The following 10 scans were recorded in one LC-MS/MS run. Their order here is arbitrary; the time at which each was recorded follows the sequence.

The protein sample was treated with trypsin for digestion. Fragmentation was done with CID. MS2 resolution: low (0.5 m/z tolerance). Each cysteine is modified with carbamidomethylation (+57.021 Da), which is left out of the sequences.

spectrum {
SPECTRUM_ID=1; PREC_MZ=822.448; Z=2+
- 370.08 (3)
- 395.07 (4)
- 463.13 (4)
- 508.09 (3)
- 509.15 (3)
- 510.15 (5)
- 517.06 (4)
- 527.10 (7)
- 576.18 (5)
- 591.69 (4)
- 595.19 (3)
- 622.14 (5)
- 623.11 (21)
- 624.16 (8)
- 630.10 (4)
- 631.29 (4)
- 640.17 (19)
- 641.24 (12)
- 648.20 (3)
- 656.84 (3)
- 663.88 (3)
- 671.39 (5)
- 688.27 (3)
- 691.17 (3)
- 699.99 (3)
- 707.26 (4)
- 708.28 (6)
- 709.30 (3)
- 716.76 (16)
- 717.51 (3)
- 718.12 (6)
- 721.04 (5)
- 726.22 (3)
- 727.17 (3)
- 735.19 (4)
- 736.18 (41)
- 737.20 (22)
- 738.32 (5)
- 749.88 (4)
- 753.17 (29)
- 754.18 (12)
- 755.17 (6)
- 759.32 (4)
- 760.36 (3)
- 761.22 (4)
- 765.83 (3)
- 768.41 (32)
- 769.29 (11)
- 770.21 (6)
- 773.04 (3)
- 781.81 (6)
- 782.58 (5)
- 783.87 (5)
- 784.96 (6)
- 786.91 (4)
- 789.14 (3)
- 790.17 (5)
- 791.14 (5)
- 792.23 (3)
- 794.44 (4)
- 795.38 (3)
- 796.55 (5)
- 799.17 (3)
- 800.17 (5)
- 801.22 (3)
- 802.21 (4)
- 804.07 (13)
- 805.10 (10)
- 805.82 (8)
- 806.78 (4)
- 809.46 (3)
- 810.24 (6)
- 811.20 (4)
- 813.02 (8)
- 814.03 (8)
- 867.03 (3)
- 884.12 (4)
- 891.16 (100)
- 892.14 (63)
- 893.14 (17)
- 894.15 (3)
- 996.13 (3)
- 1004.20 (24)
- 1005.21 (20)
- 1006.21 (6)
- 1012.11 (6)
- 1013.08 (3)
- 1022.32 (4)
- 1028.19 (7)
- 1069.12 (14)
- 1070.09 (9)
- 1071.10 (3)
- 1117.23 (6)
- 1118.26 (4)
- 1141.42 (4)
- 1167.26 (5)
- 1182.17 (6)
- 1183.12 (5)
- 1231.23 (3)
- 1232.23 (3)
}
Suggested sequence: LLDANLIPTATASESK
Confidence: very strong
Ion assignments: 891.16 y9; 892.14 y9+i; 736.18 b7-NH3; 753.17 b7; 1004.20 y10; 737.20 b7-NH3+i; 623.11 b6-NH3; 1005.21 y10+i; 640.17 b6; 754.18 b7+i; 813.02 p-H2O^2; 624.16 b6-NH3+i; 527.10 b5; 395.07 b4-H2O; 735.19 b7-H2O; 1022.32 b10
Elution time: 55.4 minutes

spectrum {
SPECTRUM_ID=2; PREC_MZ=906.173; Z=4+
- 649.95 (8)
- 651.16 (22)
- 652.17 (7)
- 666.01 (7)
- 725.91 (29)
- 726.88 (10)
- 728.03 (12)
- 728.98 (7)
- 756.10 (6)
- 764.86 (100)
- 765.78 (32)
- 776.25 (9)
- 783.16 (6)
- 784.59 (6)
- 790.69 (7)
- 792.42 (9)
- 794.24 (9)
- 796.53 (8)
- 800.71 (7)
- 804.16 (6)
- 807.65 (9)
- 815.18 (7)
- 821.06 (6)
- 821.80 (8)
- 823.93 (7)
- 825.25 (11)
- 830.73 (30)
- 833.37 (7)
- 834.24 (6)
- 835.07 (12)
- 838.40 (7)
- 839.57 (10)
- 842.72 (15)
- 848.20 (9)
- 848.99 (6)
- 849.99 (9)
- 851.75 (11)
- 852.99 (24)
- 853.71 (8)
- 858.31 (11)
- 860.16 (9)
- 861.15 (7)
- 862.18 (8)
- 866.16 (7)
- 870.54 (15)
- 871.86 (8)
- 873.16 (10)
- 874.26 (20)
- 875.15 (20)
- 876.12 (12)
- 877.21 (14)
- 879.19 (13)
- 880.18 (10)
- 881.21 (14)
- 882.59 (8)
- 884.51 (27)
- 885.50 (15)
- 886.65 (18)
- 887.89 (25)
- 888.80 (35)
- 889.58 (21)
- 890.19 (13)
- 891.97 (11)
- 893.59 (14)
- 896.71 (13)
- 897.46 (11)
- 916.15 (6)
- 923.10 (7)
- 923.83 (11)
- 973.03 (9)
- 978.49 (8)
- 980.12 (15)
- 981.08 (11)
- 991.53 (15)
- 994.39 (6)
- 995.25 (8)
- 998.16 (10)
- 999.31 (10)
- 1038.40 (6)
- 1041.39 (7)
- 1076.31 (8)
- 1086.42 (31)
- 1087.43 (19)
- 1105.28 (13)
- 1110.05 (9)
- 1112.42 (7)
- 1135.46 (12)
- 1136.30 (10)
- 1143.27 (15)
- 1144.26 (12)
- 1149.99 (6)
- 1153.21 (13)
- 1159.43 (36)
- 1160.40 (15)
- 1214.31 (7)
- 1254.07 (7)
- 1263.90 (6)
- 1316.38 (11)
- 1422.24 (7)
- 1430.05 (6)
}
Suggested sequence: FLDNSLSEM[+15.9949]AQIGKPNPSPEPQETCAICCLAK
Confidence: strong
Ion assignments: 1086.42 b20^2; 651.16 y5; 652.17 y5+i
Elution time: 59.5 minutes

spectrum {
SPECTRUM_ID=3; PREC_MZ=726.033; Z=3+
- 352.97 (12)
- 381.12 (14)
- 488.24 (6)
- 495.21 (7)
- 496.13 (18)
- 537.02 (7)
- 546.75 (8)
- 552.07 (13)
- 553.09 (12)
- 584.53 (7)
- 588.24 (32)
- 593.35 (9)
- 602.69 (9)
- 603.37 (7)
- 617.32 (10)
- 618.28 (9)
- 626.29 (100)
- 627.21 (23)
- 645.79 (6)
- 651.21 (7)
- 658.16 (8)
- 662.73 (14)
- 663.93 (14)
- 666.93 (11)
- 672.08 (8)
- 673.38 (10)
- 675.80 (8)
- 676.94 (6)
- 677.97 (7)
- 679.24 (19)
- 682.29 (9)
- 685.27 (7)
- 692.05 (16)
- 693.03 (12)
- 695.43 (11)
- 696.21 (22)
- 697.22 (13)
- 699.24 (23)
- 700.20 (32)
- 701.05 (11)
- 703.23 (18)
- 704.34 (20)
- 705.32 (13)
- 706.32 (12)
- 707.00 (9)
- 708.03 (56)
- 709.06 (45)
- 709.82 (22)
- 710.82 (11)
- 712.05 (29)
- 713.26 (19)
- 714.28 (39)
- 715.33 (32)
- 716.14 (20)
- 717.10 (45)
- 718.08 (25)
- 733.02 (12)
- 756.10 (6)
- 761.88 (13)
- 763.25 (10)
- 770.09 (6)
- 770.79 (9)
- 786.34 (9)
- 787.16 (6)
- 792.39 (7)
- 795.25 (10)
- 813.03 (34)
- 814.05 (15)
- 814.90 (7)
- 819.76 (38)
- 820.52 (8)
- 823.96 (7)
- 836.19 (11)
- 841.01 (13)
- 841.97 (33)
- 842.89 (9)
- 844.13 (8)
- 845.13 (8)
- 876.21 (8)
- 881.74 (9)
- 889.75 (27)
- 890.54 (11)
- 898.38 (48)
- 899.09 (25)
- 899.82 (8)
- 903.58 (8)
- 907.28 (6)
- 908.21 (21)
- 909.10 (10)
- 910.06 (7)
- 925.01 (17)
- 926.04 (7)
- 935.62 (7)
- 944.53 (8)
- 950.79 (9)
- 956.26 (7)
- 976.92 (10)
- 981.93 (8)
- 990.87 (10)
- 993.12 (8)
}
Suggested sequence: [-17.0265]-QIGVNGPIYPYFQQGQLDR
Confidence: very strong
Ion assignments: 626.29 y10^2; 708.03 y11^2; 898.38 y15^2; 813.03 y13^2; 588.24 y5; 381.12 b4; 666.93 b12^2; 593.35 b11^2; 495.21 b5
Elution time: 78.8 minutes

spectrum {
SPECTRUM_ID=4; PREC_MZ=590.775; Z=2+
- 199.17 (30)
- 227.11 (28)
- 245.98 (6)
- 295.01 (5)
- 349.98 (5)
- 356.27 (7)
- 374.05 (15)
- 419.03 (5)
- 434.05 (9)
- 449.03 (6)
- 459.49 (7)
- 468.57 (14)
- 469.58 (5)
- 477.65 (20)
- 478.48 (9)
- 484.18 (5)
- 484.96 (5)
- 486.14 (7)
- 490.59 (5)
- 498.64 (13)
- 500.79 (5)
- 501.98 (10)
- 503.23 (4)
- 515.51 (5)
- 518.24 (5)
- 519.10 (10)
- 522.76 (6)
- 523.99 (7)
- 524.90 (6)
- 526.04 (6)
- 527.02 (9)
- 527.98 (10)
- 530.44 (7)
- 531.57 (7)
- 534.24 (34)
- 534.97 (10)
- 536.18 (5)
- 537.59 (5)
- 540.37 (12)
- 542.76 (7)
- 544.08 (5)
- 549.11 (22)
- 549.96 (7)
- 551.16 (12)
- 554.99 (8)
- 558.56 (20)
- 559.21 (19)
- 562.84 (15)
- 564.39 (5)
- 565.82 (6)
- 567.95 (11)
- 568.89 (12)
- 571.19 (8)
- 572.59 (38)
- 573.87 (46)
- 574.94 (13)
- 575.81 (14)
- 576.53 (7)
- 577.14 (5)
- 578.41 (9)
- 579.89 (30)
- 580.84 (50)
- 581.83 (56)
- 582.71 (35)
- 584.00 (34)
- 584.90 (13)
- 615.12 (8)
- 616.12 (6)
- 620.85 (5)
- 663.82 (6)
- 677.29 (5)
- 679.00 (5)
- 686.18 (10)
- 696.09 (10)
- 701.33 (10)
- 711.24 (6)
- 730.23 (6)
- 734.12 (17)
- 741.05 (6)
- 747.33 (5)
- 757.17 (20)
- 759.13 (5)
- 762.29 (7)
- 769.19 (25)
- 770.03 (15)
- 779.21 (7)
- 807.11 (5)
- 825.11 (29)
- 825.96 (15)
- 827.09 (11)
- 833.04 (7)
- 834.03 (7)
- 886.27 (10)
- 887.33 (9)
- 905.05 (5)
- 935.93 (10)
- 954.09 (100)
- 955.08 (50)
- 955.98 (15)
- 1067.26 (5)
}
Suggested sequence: ILEEM[+15.9949]DSAEK
Confidence: very strong
Ion assignments: 954.09 y8; 581.83 p-H2O^2; 955.08 y8+i; 534.24 y9^2; 199.17 a2; 825.11 y7; 227.11 b2; 549.11 y5; 477.65 y8^2; 825.96 y7+i; 696.09 y6; 434.05 y4; 549.96 y5+i; 356.27 b3; 807.11 y7-H2O; 1067.26 y9; 747.33 b6
Elution time: 22.3 minutes

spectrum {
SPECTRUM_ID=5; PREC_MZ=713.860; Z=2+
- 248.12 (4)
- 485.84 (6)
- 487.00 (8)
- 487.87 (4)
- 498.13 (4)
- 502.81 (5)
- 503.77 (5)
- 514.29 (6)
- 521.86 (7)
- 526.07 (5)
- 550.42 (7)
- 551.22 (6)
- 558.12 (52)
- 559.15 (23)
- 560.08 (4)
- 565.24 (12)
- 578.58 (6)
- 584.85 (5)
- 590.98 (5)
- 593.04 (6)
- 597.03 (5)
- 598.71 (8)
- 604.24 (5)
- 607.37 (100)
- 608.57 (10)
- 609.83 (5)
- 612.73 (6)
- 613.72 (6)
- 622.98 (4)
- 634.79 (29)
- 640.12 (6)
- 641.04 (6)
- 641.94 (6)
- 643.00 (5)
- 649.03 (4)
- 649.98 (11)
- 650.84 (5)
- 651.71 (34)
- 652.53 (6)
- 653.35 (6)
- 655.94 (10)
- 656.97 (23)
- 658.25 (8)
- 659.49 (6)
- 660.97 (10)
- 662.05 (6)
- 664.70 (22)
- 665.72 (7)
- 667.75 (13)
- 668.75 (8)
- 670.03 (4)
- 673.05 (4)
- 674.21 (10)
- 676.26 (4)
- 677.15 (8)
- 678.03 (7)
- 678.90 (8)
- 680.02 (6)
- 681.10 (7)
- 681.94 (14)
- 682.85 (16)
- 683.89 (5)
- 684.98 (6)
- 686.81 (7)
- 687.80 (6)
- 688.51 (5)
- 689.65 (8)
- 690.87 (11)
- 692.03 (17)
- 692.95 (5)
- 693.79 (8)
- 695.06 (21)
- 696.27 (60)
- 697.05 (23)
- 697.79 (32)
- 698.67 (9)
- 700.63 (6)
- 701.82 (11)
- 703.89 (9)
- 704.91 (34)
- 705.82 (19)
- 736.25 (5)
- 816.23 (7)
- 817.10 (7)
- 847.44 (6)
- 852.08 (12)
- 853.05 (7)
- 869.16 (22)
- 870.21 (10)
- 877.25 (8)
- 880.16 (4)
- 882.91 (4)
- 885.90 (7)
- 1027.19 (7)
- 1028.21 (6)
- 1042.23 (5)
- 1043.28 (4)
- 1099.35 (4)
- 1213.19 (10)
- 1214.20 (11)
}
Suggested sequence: NVGGGPQCVPNVTK
Confidence: very strong
Ion assignments: 607.37 y12^2; 558.12 y5; 704.91 p-H2O^2; 559.15 y5+i; 656.97 y6 or y13^2; 869.16 b9; 852.08 b9-NH3; 1213.19 y12; 870.21 b9+i; 853.05 b9-NH3+i; 593.04 b7-NH3; 1042.23 y9; 1043.28 y9+i; 1099.35 y10; 248.12 y2
Elution time: 30.8 minutes

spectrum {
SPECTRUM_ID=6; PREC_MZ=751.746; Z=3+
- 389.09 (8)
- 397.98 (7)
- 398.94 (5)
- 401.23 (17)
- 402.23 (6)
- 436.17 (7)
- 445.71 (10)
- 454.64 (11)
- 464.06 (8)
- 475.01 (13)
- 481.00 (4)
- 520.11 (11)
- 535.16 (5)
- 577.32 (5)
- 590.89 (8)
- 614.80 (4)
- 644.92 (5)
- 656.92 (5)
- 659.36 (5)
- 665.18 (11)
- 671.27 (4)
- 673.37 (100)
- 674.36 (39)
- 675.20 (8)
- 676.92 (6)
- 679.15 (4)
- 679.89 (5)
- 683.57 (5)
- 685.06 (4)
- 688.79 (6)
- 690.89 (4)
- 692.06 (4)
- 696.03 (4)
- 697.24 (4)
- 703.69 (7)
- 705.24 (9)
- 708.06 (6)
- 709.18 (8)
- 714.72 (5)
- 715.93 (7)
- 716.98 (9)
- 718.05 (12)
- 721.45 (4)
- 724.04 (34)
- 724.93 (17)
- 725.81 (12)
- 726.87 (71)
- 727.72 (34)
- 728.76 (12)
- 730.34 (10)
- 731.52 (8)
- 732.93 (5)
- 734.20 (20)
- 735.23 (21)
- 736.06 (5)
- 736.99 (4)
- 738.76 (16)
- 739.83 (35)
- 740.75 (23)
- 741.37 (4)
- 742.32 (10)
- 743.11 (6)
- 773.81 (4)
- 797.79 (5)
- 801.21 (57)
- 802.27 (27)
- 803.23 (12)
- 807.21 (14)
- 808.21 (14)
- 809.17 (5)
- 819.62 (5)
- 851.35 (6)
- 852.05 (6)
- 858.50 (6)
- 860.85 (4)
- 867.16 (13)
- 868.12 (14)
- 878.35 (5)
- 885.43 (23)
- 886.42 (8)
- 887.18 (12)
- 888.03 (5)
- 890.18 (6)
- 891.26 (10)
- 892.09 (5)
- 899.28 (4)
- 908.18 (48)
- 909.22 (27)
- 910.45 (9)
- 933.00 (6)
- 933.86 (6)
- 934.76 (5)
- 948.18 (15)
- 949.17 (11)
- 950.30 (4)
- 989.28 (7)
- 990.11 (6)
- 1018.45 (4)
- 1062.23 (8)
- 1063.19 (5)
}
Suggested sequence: QPVGVVGAVTPWNFPLAMITR
Confidence: very strong
Ion assignments: 673.37 y11^2; 726.87 b14^2; 801.21 y7; 908.18 b10; 724.04 y12^2; 909.22 b10+i; 802.27 y7+i; 401.23 y7^2; 948.18 y8; 807.21 b9; 867.16 b17^2; 887.18 y16^2; 520.11 y4; 454.64 b10^2; 949.17 y8+i; 445.71 b10-H2O^2; 389.09 y3; 481.00 b5
Elution time: 92.3 minutes

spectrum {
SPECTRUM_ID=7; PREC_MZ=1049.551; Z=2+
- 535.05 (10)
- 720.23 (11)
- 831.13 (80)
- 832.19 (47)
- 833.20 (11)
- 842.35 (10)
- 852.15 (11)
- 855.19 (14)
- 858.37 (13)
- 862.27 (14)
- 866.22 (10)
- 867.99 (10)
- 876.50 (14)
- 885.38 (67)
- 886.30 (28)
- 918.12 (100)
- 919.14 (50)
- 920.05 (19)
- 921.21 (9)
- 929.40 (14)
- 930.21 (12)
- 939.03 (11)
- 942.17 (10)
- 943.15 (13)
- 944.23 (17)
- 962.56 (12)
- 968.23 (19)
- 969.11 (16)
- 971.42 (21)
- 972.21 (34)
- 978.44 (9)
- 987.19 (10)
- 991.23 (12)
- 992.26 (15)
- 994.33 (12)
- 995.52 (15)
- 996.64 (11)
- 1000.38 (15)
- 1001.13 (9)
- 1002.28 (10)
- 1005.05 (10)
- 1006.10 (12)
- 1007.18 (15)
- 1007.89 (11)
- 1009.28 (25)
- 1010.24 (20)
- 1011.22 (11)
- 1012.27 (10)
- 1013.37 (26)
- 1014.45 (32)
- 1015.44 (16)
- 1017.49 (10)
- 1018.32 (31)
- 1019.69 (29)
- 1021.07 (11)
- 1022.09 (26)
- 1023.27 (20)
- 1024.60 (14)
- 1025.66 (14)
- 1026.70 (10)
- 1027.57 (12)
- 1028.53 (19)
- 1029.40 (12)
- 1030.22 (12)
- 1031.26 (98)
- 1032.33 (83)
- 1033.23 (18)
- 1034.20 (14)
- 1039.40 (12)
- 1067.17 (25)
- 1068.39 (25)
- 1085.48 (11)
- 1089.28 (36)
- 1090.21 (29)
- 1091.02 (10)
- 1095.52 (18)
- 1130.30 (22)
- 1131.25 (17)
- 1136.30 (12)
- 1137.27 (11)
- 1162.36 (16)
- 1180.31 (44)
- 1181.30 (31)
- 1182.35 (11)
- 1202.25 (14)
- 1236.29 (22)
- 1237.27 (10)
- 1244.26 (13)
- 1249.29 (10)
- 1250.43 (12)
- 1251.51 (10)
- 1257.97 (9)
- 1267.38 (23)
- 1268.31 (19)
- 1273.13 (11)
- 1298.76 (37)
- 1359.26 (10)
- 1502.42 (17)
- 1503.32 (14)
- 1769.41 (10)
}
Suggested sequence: SGALPVAGSDLVLSPAQWSSR
Confidence: very strong
Ion assignments: 918.12 y8; 1031.26 y9; 831.13 y7; 885.38 y17^2; 919.14 y8+i; 832.19 y7+i; 1180.31 b13; 1181.30 b13+i; 1267.38 b14; 1130.30 y10; 1268.31 b14+i; 968.23 b11; 1502.42 y14; 1131.25 y10+i; 1162.36 b13-H2O; 855.19 b10; 1503.32 y14+i; 535.05 y4
Elution time: 71.0 minutes

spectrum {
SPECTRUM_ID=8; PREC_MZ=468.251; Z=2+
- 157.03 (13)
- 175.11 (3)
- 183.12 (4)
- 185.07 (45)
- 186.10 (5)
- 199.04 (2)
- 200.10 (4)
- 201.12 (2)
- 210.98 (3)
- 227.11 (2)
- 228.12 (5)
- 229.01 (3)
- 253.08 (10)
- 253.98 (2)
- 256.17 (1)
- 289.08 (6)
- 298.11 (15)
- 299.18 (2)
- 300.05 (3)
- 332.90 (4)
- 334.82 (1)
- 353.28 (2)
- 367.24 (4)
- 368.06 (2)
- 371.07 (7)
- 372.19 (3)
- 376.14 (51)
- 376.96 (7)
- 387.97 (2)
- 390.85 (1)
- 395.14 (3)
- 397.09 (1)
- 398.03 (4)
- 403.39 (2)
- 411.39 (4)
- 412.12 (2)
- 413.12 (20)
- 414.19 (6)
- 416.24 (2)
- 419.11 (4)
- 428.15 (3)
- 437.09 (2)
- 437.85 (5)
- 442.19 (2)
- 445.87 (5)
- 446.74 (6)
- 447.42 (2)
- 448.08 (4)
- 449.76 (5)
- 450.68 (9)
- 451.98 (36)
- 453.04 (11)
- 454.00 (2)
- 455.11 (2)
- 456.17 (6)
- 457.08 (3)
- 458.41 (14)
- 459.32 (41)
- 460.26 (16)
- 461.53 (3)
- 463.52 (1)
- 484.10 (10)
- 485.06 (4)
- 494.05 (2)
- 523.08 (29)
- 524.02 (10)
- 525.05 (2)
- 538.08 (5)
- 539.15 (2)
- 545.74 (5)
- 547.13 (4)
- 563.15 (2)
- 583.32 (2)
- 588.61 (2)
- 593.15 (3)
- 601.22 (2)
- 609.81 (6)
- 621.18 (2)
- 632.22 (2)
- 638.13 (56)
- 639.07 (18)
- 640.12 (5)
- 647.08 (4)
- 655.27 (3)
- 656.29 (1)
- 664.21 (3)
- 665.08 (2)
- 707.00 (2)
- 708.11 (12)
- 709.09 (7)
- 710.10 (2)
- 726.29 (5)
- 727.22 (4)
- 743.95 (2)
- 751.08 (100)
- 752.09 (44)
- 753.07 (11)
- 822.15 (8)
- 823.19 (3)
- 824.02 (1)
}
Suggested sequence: LALDAYNR
Confidence: very strong
Ion assignments: 751.08 y6; 638.13 y5; 376.14 y6^2; 185.07 b2; 752.09 y6+i; 459.32 p-H2O^2; 451.98 y3; 523.08 y4; 413.12 b4; 639.07 y5+i; 298.11 b3; 157.03 a2 or y1-H2O; 453.04 y3+i; 484.10 b5; 524.02 y4+i; 289.08 y2; 414.19 b4+i; 485.06 b5+i; 647.08 b6; 175.11 y1; 395.14 b4-H2O
Elution time: 34.1 minutes

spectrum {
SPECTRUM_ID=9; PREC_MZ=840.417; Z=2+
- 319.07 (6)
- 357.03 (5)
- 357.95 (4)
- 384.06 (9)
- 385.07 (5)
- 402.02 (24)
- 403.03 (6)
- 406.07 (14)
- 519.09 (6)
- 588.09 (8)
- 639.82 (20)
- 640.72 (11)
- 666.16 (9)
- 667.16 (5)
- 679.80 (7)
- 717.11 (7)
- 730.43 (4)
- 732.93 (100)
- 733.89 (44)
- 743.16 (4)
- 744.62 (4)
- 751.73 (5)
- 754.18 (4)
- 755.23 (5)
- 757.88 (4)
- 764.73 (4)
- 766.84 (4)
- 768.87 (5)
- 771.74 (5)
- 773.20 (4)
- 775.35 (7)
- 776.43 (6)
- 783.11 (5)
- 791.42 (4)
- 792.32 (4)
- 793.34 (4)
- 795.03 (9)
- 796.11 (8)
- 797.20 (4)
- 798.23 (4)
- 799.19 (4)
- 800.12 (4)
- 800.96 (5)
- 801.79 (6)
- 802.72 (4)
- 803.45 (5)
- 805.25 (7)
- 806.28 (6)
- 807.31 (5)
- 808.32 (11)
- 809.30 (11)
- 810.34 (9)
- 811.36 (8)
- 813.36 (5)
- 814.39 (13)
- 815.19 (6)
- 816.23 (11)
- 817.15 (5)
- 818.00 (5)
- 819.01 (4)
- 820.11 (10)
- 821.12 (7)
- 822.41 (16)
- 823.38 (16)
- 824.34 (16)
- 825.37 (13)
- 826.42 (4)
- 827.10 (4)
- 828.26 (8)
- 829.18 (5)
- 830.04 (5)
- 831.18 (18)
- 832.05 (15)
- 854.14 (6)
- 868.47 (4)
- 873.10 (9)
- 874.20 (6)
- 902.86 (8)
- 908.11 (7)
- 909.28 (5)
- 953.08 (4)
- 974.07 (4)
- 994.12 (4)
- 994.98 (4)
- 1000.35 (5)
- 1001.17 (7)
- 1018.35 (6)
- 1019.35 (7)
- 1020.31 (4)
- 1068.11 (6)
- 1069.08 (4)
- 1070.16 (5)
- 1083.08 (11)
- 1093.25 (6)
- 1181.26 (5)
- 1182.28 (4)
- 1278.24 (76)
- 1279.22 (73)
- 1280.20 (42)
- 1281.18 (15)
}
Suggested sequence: NTWPLCLEFLSSGR
Confidence: very strong
Ion assignments: 732.93 y12^2; 1278.24 y11; 1279.22 y11+i; 402.02 b3; 639.82 y11^2; 831.18 p-H2O^2; 406.07 y4; 666.16 y6; 384.06 b3-H2O; 795.03 y7; 519.09 y5; 403.03 b3+i; 319.07 y3; 667.16 y6+i; 755.23 b6-NH3; 754.18 b6-H2O
Elution time: 79.5 minutes

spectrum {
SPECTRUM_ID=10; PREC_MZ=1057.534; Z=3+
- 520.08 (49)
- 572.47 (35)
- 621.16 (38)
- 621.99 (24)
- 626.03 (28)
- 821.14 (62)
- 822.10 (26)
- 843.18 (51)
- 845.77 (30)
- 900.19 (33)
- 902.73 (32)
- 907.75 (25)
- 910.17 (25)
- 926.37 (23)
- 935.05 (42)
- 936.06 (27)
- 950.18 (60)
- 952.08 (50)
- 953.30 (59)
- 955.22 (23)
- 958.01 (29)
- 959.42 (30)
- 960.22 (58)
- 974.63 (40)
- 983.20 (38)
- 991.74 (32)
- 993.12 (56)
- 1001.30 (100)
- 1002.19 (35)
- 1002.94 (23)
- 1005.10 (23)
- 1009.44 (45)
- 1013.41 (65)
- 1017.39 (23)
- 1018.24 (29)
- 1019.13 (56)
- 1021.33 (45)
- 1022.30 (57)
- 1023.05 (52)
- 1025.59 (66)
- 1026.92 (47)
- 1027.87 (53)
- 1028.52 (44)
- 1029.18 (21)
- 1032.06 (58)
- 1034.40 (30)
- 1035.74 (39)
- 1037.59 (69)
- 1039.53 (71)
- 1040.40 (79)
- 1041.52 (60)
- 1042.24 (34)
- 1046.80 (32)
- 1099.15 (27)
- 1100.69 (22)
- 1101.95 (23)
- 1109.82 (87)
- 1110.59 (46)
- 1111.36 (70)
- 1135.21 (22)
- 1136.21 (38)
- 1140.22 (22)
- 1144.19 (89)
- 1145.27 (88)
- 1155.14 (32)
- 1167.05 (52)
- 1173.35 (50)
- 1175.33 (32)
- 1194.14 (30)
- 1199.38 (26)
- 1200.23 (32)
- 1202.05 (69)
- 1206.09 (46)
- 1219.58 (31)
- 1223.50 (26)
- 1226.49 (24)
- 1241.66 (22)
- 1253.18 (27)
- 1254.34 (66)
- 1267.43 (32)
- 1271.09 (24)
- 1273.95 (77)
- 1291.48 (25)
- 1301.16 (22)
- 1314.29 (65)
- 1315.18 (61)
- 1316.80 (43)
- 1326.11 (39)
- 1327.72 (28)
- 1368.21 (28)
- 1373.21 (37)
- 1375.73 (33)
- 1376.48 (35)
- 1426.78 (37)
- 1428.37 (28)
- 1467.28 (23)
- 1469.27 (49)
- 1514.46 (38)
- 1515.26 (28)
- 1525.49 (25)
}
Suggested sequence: DVVLNNLALSDVNLQDQIANAESLTSEER
Confidence: very strong
Ion assignments: 1109.82 y20^2; 1039.53 b10; 1111.36 b21^2; 1202.05 y22^2; 821.14 y7; 950.18 y8; 520.08 y4; 1021.33 y9; 1326.11 b25^2; 983.20 b18^2; 621.16 y5; 1175.33 b22^2; 902.73 y16^2; 959.42 y17^2; 845.77 y15^2; 1018.24 b19^2; 822.10 y7+i; 926.37 b17^2; 1135.21 y10
Elution time: 87.5 minutes